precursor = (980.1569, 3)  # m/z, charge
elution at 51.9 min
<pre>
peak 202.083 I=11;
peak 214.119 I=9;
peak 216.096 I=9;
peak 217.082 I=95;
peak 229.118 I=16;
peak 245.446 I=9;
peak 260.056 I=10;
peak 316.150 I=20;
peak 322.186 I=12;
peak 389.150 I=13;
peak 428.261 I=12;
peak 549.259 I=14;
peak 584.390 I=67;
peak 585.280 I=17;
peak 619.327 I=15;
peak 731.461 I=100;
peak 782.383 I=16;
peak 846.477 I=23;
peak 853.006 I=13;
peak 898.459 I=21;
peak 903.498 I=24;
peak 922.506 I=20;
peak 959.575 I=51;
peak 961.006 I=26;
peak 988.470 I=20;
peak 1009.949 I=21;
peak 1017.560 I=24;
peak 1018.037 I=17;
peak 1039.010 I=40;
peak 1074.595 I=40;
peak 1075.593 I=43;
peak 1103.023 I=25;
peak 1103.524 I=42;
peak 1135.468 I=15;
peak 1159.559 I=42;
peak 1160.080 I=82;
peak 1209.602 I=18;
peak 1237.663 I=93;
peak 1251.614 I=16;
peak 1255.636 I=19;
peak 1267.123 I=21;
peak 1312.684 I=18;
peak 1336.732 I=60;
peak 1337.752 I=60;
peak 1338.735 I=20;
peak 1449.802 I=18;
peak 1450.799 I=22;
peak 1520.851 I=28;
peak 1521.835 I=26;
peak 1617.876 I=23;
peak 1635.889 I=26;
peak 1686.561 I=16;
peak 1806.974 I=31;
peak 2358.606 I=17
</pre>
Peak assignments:
584.390  y_5
731.461  y_6
846.477  y_7
959.575  y_8
1074.595  y_9
1237.663  y_10
619.327  y_10++
1336.732  y_11
1449.802  y_12
1520.851  y_13
1635.889  y_14
903.498  y_16++
961.006  y_17++
1017.560  y_18++
217.082  b_2
316.150  b_3
1617.876  y_14-H2O
202.083  int NS
214.119  int VN
229.118  int EV
389.150  int DC[+57.0215]L
1075.593  y_9 isotope
1450.799  y_12 isotope
Candidates: {"SEVNSDC[+57.0215]LLDGLDALVYDLDFPALRK": 0.99}
Mods: carbamidomethylation on C7
Formula: C129H204N32O44S
Theoretical neutral mass: 2937.4430 Da
Cleavages seen: 15 of 25
Measured neutral mass: 2937.449 Da

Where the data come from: Species: Sus scrofa domesticus. Sample conditions: material: decellularized heart extracellular matrix hydrogel. Proteins were cut into peptides with trypsin. The measurements used Q Exactive HF as the mass spectrometer and HCD for fragmentation.